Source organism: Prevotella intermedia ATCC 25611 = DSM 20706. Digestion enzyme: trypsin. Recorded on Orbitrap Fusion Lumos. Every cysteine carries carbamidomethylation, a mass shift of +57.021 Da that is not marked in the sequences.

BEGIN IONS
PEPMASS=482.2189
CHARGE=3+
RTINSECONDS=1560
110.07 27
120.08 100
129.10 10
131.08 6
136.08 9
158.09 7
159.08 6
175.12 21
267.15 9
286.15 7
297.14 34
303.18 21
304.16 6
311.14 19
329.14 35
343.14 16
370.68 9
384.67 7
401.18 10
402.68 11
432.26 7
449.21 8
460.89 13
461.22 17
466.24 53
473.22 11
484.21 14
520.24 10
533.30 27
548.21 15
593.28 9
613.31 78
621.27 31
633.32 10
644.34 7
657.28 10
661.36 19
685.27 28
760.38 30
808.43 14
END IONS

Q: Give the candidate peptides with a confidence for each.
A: DREM[+15.9949]HFFYGAR [firm]

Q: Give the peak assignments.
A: 175.12 -> y1; 303.18 -> y3; 466.24 -> y4; 613.31 -> y5; 760.38 -> y6; 401.18 -> b3; 548.21 -> b4; 685.27 -> b5; 343.14 -> b5++; 158.09 -> y1-NH3; 286.15 -> y3-NH3; 484.21 -> b4-CH4SO; 621.27 -> b5-CH4SO; 657.28 -> a5; 460.89 -> prec-CH4SO+++; 311.14 -> internal FY; 110.07 -> imm. H; 120.08 -> imm. F; 136.08 -> imm. Y; 461.22 -> prec-CH4SO+++ isotope